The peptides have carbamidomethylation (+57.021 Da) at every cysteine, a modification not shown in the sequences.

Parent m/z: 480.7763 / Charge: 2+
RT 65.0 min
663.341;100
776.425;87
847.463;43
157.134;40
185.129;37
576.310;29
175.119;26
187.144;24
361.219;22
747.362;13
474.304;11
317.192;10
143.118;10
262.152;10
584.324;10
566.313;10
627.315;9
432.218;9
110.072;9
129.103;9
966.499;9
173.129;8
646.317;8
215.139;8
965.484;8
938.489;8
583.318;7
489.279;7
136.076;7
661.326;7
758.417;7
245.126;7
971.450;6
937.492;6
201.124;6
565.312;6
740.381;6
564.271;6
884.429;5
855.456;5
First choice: LALSSNISR (0.99)
Mods: none
Chemical formula: C40H73N13O14
Theoretical neutral mass: 959.5400 Da
Precursor error: -2.0 ppm
Explained intensity: 64%
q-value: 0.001
Organism: Saccharomyces cerevisiae
Annotation: y1 175.119, y2 262.152, y4 489.279, y5 576.310, y6 663.341, y7 776.425, y8 847.463, b2 185.129, y2-NH3 245.126, y6-NH3 646.317, y7-H2O 758.417, a2 157.134, int(LS-CO) 173.129, int(LS) 201.124

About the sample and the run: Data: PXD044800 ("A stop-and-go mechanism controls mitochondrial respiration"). Source species: Saccharomyces cerevisiae. The study asks how assembly of respiratory complex IV and ATP synthase (complex V) is coordinated in yeast mitochondria, identifying the protein Mra1 as a brake on complex IV assembly. Mitochondria from wild-type and knockout yeast were analysed by complexome profiling (blue-native gel slices) and by differential label-free proteomics of triplicate mitochondrial preparations. The peptides come from proteins digested with trypsin. Spectrometer: Orbitrap Exploris 480.